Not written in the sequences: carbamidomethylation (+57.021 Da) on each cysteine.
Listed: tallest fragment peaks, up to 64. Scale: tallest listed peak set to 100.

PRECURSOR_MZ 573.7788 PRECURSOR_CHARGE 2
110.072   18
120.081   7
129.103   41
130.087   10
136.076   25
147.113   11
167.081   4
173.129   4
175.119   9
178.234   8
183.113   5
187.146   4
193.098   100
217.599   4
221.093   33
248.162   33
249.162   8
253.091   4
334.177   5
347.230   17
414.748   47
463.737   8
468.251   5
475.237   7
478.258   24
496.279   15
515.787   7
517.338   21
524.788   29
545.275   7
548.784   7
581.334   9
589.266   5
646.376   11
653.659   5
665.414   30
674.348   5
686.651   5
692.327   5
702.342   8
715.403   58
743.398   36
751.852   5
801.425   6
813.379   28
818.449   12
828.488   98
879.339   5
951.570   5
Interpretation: GYLS(ph)EGLVTK - high, 99%
Precursor error: +5.3 ppm | Explained intensity: 71% | Bond coverage: 8 of 9 | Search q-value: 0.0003 | Species: Mus musculus | Order taken from the database: G6-L7
Ions assigned:
129.103 y1-H2O
130.087 y1-NH3
136.076 imm. Y
147.113 y1
193.098 a2
221.093 b2
248.162 y2
334.177 b3
347.230 y3
414.748 y8-H3PO4(2+)
463.737 y8(2+)
496.279 y9-H3PO4(2+)
517.338 y5
524.788 parent-H3PO4(2+)
545.275 y9(2+)
589.266 b6-H3PO4
646.376 y6
702.342 b7-H3PO4
715.403 y7-H3PO4
801.425 b8-H3PO4
813.379 y7
828.488 y8-H3PO4

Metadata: The sample comes from Mus musculus. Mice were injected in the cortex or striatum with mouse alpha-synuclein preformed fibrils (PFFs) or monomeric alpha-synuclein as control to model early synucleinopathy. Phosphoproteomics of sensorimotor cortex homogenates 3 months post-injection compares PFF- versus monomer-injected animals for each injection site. Conditions of this sample: strain: C57; material: sensorimotor cortex homogenate; treatment: alpha-synuclein preformed fibrils; time: 3 months post-injection; extract: phosphopeptide enrichment (PolyMAC). Peptides were generated by digestion with trypsin. Instrument: Orbitrap Fusion Lumos (fragmentation by HCD).